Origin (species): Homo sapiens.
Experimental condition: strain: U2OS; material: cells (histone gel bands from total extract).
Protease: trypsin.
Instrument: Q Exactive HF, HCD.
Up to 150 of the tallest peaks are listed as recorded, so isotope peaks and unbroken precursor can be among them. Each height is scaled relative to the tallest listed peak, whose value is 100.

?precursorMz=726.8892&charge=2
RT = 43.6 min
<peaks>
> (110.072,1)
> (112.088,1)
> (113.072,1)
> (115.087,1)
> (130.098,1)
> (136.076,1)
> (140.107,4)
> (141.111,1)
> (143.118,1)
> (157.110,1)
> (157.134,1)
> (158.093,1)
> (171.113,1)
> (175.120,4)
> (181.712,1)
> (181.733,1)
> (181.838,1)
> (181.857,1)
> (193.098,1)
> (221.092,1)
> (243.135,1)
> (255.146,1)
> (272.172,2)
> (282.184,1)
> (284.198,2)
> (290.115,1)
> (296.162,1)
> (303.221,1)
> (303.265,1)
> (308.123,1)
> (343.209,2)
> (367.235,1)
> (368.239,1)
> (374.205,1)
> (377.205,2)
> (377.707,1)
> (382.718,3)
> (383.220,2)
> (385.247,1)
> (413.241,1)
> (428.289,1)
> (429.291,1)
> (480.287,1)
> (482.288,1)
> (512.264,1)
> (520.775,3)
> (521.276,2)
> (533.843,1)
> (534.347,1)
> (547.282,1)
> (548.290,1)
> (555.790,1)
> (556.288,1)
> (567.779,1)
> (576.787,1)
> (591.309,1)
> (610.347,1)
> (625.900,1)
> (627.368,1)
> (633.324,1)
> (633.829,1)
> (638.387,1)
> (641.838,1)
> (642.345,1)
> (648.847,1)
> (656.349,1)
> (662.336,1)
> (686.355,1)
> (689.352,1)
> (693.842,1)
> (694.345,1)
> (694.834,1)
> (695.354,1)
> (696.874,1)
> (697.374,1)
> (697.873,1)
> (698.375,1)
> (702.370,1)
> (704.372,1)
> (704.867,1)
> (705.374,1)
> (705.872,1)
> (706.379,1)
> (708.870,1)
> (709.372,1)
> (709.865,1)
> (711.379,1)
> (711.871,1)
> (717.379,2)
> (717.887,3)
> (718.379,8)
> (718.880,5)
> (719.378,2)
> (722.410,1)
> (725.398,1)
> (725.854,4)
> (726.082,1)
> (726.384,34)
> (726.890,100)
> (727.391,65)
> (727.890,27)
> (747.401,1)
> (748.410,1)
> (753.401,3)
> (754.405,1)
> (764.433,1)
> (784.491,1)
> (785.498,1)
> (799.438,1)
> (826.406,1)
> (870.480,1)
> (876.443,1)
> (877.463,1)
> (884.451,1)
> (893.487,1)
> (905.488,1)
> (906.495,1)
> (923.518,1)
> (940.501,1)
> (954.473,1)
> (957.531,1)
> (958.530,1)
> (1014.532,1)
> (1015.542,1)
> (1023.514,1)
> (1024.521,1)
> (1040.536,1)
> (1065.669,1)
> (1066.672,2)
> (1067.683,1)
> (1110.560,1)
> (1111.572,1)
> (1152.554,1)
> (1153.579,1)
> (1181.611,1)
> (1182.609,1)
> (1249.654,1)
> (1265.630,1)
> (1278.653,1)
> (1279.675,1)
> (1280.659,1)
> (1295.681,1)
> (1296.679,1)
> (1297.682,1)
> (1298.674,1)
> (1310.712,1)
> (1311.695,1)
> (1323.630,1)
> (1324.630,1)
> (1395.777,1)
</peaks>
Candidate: GLLEFEHQRAPR (almost certain)
Theoretical neutral mass: 1451.7633 Da
Mass error: +0.3 ppm
Share of listed intensity explained: 71%
Bond coverage: 10 of 11
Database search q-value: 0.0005
Precursor neutral mass: 1451.764 Da
Identified fragments:
y1: 175.120
y2: 272.172
y3: 343.209
y5: 627.368
y6: 764.433
y6^2+: 382.718
y7: 893.487
y8: 1040.536
y8^2+: 520.775
y10^2+: 641.838
b2: 171.113
b3: 284.198
b4: 413.241
b6: 689.352
b7: 826.406
b8: 954.473
b9: 1110.560
b9^2+: 555.790
b10: 1181.611
b10^2+: 591.309
b11: 1278.653
y1-H2O: 157.110
y1-NH3: 158.093
y2-NH3: 255.146
y4-NH3: 482.288
y5-NH3: 610.347
y6-NH3: 747.401
y6-NH3^2+: 374.205
y7-NH3: 876.443
y8-NH3: 1023.514
y8-NH3^2+: 512.264
y9-NH3: 1152.554
y9-NH3^2+: 576.787
y10-NH3: 1265.630
y10-NH3^2+: 633.324
b9-NH3^2+: 547.282
a2: 143.118
a4: 385.247
p-H2O^2+: 717.887
p-NH3^2+: 718.379
p^2+: 726.890
LE internal: 243.135
imm H: 110.072
imm R-NH3: 112.088
y6^2+ M+1: 383.220
y8^2+ M+1: 521.276
b9^2+ M+1: 556.288
y10-NH3^2+ M+1: 633.829
y10^2+ M+1: 642.345
p-NH3^2+ M+1: 718.880
p-NH3^2+ M+2: 719.378
p^2+ M+1: 727.391
p^2+ M+2: 727.890
y6-NH3 M+1: 748.410
y8-NH3 M+1: 1024.521
b9 M+1: 1111.572
b10 M+1: 1182.609